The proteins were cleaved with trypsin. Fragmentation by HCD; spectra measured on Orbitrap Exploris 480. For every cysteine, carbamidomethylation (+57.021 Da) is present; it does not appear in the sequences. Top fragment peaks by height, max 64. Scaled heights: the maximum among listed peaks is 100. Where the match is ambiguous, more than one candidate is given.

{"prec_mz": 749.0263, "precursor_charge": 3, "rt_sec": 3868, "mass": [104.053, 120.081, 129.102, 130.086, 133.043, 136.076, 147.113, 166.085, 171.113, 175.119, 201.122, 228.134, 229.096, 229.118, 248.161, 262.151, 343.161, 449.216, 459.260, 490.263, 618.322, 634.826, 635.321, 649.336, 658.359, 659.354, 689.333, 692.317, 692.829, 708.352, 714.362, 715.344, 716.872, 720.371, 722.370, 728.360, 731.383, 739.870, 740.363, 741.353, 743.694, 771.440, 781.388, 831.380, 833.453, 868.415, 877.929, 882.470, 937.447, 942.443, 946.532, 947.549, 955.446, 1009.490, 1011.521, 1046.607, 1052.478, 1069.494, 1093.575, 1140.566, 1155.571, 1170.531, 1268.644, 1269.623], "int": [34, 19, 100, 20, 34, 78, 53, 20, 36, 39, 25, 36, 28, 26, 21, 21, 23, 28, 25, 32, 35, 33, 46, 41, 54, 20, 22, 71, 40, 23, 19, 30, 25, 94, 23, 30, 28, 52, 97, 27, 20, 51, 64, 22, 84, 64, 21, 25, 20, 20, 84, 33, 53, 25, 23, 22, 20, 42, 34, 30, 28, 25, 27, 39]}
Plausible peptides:
  KMEVGLIGSCTNSSYQDLSR (confidence 0.99)
PTMs: only the fixed ones | Elemental formula: C92H153N27O34S2 | Calculated mass: 2244.0515 Da | Share of listed intensity explained: 29% | Bond coverage: 11 of 19 | Stretches of unproven order: K1-L6, G8-C10, D17-L18
Interpreted peaks: Imm-M at 104.053 | Imm-C(cam) at 133.043 | Imm-Y at 136.076 | y1 at 175.119 | y2 at 262.151 | y4 at 490.263 | y5 at 618.322 | b6 at 658.359 | b13++ at 689.333 | b7 at 771.440 | y6 at 781.388 | y7 at 868.415 | y8-H2O at 937.447 | y8 at 955.446 | y9-NH3 at 1052.478 | y9 at 1069.494 | y10 at 1170.531